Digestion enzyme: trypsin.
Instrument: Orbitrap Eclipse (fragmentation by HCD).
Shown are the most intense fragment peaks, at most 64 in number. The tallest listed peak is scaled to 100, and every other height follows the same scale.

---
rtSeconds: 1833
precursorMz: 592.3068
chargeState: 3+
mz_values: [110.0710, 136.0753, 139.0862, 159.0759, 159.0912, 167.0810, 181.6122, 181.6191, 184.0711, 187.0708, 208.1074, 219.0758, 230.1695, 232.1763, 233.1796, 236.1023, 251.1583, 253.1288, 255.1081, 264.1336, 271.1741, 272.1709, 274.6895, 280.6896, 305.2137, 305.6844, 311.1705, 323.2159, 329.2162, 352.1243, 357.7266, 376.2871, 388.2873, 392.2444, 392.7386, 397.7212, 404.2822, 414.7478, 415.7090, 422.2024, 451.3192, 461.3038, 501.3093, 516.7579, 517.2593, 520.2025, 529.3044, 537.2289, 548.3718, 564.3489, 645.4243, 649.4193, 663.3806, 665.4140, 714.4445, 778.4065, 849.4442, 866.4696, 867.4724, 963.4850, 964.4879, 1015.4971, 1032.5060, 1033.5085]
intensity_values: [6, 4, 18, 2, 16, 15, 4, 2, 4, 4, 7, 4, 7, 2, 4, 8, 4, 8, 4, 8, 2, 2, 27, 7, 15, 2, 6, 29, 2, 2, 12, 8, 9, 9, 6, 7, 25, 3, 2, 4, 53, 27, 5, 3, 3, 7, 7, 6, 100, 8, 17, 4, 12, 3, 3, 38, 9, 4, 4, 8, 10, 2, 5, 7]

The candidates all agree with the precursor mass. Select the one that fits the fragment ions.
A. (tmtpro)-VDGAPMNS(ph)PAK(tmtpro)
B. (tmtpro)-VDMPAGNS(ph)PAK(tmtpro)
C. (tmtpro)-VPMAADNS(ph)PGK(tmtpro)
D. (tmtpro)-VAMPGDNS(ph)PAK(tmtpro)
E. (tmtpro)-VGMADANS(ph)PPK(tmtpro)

(tmtpro)-VGMADANS(ph)PPK(tmtpro), labeled E.

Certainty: near certain, 99%
Ion assignments: 451.3192 [y1+], 548.3718 [y2+], 274.6895 [y2++], 645.4243 [y3+], 323.2159 [y3++], 404.2822 [b1+], 461.3038 [b2+], 663.3806 [b4+], 778.4065 [b5+], 849.4442 [b6+], 963.4850 [b7+], 714.4445 [y4-H3PO4+], 357.7266 [y4-H3PO4++], 414.7478 [y5-H3PO4++], 1032.5060 [b8-H3PO4+], 376.2871 [a1+], 564.3489 [a3+], 159.0759 [int AD-CO], 187.0708 [int AD], 305.2137 [intact tag], 964.4879 [b7+ M+1]